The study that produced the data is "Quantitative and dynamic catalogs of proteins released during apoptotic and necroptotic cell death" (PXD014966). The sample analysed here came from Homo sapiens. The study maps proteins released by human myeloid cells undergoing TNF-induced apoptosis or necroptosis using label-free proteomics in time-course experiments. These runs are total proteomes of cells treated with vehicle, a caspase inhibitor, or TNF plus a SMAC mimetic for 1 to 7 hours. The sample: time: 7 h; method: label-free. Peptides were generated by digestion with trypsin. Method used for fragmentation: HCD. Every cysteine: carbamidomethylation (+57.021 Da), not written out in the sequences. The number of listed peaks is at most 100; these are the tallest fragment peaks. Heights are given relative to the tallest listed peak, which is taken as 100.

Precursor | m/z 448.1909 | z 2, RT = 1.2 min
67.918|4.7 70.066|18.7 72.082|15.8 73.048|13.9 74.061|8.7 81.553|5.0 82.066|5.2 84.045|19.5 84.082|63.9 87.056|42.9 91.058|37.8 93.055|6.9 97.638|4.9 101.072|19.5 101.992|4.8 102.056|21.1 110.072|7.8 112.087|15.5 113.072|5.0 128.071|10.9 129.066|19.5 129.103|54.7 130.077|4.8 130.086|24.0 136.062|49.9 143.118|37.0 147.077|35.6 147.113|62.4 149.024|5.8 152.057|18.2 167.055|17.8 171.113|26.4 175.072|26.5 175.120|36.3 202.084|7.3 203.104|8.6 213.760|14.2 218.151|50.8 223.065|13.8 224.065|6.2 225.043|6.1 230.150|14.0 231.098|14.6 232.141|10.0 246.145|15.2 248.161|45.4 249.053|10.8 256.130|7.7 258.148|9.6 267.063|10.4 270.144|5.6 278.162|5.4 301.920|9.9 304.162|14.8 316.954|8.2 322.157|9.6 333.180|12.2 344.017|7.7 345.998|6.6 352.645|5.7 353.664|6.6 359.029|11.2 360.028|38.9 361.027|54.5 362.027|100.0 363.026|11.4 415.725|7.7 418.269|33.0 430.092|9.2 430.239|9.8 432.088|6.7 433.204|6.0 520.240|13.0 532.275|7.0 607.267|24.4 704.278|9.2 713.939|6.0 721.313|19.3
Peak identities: 175.120 y1, 304.162 y2, 433.204 y3, 520.240 y4, 607.267 y5, 721.313 y6, 175.072 b2, 704.278 y6-NH3, 352.645 y6-NH3++, 147.077 a2, 84.045 Imm-E-H2O, 87.056 Imm-N, 102.056 Imm-E, 112.087 Imm-R-NH3
Likeliest peptide: SSNSSEER
Match probability: 0.90
Also possible: none
Modified residues: none; Chemical formula: C32H54N12O18; Precursor mass error: -0.7 ppm; Intensity explained: 20%; Backbone bonds with an ion: 6 of 7; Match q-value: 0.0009; Protein: Pre-mRNA-splicing regulator WTAP (WTAP, Q15007); Location: 313-320; Neutral mass: 894.367 Da; Order taken from the database: none